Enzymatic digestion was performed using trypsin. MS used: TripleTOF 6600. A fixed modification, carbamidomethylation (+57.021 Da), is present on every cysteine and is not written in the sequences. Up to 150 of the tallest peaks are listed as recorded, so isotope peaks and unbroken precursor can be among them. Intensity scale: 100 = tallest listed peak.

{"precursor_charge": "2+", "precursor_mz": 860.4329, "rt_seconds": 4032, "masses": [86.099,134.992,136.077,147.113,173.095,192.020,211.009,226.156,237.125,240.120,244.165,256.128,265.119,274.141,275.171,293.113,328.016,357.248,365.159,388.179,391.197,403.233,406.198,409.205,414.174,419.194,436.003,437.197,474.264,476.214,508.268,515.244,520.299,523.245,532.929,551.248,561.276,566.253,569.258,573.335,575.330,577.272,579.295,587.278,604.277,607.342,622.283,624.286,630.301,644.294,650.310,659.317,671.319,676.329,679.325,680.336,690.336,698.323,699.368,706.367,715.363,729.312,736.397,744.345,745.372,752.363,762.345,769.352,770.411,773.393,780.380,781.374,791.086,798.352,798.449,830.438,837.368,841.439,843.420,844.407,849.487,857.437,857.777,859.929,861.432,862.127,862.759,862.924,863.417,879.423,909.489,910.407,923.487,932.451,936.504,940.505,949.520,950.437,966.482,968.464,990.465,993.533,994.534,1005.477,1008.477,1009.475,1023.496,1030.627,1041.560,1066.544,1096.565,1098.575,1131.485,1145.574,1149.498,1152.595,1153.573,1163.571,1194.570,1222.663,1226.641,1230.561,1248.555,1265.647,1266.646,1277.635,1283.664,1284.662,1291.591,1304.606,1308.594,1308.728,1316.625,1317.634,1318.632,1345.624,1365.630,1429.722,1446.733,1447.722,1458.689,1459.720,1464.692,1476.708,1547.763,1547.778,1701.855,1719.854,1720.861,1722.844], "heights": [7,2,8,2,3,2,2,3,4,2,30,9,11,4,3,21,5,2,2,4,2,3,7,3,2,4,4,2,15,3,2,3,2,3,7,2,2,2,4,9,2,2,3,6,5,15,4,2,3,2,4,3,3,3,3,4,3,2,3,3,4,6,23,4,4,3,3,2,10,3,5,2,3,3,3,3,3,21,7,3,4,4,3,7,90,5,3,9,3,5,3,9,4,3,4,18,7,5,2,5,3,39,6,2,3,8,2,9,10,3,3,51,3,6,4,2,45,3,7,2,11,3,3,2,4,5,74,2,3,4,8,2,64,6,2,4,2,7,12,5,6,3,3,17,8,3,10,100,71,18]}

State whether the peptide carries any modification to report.
No, none.

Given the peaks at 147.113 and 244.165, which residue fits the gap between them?
Taking the difference yields 97.052, in agreement with proline (P), residue mass 97.053.

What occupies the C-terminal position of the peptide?
Lysine (K)

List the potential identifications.
TATYGQGTVAYSYIPK (prob. 99%)

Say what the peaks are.
147.113: y1
244.165: y2
357.248: y3
607.342: y5
770.411: y6
841.439: y7
940.505: y8
1041.560: y9
1098.575: y10
1226.641: y11
1283.664: y12
1446.733: y13
1547.778: y14
173.095: b2
274.141: b3
437.197: b4
622.283: b6
879.423: b9
1476.708: b14
226.156: y2-H2O
923.487: y8-NH3
1265.647: y12-H2O
1266.646: y12-NH3
1429.722: y13-NH3
715.363: y13-NH3 2+
256.128: b3-H2O
419.194: b4-H2O
476.214: b5-H2O
604.277: b6-H2O
762.345: b8-H2O
932.451: b10-H2O
1345.624: b13-H2O
1458.689: b14-H2O
409.205: a4
1719.854: parent
86.099: imm(L/I)
136.077: imm(Y)
1284.662: y12 isotope
1720.861: parent isotope

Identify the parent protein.
ABC transporter substrate-binding protein (E4T65_18140, A0A4Y9TFL5), residues 301 to 316 (other genes whose proteins hold it: 8).

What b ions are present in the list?
b2, b3, b4, b6, b9 and b14.

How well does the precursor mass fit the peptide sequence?
The calculated m/z equals 860.4331; accordingly, the error equals -0.2 ppm.

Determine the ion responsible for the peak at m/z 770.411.
The ion observed at m/z 770.411 is y6. It represents the last 6 residues (YSYIPK), charge 1+.